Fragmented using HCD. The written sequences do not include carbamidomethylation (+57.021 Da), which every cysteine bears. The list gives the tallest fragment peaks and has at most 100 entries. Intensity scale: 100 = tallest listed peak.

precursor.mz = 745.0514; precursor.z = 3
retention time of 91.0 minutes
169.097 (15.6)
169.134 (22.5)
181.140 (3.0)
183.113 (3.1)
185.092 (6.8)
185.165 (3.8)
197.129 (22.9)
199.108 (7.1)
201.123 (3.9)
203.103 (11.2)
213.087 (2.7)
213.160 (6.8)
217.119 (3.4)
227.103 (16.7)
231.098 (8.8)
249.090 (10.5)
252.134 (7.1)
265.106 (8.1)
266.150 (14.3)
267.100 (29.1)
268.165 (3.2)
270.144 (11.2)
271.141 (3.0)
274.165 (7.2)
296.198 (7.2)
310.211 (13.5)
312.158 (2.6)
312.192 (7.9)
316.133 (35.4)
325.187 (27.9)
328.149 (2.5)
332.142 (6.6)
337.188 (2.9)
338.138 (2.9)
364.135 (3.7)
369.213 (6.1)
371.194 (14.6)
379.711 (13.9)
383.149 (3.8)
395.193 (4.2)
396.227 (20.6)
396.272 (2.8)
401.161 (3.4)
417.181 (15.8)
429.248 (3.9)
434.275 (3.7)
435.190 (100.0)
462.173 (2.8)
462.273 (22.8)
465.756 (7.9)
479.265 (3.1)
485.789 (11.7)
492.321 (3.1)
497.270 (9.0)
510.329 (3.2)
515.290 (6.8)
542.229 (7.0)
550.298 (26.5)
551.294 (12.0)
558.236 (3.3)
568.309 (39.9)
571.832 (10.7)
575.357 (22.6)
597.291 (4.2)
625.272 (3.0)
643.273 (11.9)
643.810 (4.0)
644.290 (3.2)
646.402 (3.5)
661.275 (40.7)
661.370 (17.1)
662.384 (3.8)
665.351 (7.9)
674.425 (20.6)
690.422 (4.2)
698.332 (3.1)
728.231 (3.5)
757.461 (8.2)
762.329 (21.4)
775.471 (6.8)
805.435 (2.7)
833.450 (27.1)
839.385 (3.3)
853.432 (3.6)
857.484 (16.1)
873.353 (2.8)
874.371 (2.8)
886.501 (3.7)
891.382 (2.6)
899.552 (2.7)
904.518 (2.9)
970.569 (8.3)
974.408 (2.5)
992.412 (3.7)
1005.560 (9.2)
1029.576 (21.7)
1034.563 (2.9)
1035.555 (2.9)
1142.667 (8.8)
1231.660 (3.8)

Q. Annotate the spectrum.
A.
ion	m/z
y2	267.100
y3	338.138
y4	435.190
y6	661.275
y7	762.329
y8	891.382
y9	992.412
b3	270.144
b4	369.213
b5	497.270
b6	568.309
b7	665.351
b9	833.450
b11	1029.576
b12	1142.667
y2-CH4SO	203.103
y2-H2O	249.090
y4-CH4SO	371.194
y4-H2O	417.181
y6-CH4SO	597.291
y6-H2O	643.273
y7-CH4SO	698.332
y8-H2O	873.353
y9-H2O	974.408
b3-H2O	252.134
b5-H2O	479.265
b6-H2O	550.298
int APP	266.150
int APV	268.165
int PVI	310.211
int PAM(+15.99)	316.133
int PVQ	325.187
int ETP	328.149
int TET	332.142
int APPA	337.188
int PEPA	395.193
int PPAPV	462.273
int PVIVT	510.329
int PEPAM(+15.99)	542.229
int PPAPVI	575.357

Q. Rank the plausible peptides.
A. TAPVQAPPAPVIVTETPEPAM(+15.99)T
Probability: 99%
Could also be: none close

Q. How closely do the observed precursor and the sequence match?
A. The m/z calculates to 745.0522, so the error is -1.1 ppm.